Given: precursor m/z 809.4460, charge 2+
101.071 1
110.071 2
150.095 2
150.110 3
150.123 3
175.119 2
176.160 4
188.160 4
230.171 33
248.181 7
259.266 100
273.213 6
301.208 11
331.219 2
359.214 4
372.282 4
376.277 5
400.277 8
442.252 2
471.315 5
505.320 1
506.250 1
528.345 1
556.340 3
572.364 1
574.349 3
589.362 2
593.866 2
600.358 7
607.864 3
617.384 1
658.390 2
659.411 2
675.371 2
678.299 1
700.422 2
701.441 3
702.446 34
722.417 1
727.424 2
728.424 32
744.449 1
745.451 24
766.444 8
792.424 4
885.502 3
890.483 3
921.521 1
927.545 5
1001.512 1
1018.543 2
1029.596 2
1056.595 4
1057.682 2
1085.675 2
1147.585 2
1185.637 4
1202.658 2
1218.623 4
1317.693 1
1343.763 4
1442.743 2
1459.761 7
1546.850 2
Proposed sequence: [+229.1629]-AVAEQK[+229.1629]EEQGA (confidence 99%)
Mods: a TMT 6/10/11-plex tag on the N-terminus and a TMT 6/10/11-plex tag on K6
Molecular formula: C63[13C]8H118N16[15N]2O24
Intensity explained: 33%
Bond coverage: 8 of 10
Organism: Bacillus subtilis
Explained peaks:
890.483 → y6
1018.543 → y7
1147.585 → y8
1218.623 → y9
1317.693 → y10
301.208 → b1
400.277 → b2
471.315 → b3
600.358 → b4
728.424 → b5
1085.675 → b6
607.864 → b7²⁺
1343.763 → b8
1001.512 → y7-NH3
273.213 → a1
372.282 → a2
572.364 → a4
700.422 → a5
1057.682 → a6
101.071 → Imm-Q
230.171 → cleaved tag

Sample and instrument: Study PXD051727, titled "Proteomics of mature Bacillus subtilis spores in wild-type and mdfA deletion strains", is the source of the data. The sample derives from Bacillus subtilis PY79. Experimental condition: strain: PY79; material: mature spores; extract: high pH reversed-phase peptide fraction; fraction: 1. Enzyme used for proteolysis: trypsin. Instrument for these spectra: Orbitrap Fusion.